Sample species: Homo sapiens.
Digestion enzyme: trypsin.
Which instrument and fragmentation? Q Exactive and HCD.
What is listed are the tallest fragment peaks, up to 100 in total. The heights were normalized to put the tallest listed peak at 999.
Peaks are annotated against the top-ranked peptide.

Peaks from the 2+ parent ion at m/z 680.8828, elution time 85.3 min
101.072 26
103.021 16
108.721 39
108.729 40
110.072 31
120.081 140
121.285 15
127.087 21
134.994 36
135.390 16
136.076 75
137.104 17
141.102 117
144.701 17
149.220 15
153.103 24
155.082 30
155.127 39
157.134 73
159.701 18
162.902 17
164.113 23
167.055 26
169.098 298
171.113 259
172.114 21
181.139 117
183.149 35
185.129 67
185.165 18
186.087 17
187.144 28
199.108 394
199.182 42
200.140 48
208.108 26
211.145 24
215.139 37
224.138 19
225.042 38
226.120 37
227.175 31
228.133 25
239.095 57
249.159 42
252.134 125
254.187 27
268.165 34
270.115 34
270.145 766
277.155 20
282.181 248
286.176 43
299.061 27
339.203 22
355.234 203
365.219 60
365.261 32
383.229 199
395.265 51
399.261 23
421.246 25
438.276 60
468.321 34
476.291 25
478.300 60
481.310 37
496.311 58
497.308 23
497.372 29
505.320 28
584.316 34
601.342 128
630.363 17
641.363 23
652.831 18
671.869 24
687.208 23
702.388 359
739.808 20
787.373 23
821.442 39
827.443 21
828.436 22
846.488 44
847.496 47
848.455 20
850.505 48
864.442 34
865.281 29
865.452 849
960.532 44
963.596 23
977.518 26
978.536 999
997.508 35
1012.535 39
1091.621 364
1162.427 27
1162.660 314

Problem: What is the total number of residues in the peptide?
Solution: It has 12 residues.

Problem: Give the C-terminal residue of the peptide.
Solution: Arginine (R).

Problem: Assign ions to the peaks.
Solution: 181.139 [y1 +R(+6.02)]; 438.276 [y4 +SGL]; 601.342 [y5 +Y]; 702.388 [y6 +T]; 865.452 [y7 +Y]; 978.536 [y8 +L]; 1091.621 [y9 +I]; 1162.660 [y10 +A]; 630.363 [y11 2+ +P]; 199.108 [b2 +TP]; 270.145 [b3 +A]; 383.229 [b4 +I]; 496.311 [b5 +L]; 164.113 [y1-NH3]; 421.246 [y4-NH3]; 584.316 [y5-NH3]; 960.532 [y8-H2O]; 252.134 [b3-H2O]; 365.219 [b4-H2O]; 478.300 [b5-H2O]; 641.363 [b6-H2O]; 171.113 [a2]; 355.234 [a4]; 468.321 [a5]; 141.102 [int PA-CO]; 157.134 [int AI-CO]; 169.098 [int PA]; 185.129 [int AI]; 199.182 [int IL-CO]; 227.175 [int IL]; 249.159 [int LY-CO]; 277.155 [int LY]; 282.181 [int PAI]; 395.265 [int PAIL]; 136.076 [imm(Y)]

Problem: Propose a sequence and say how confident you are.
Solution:
* TPAILYTYSGLR(+6.02) - firm

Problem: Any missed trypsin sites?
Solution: Missed sites: 0.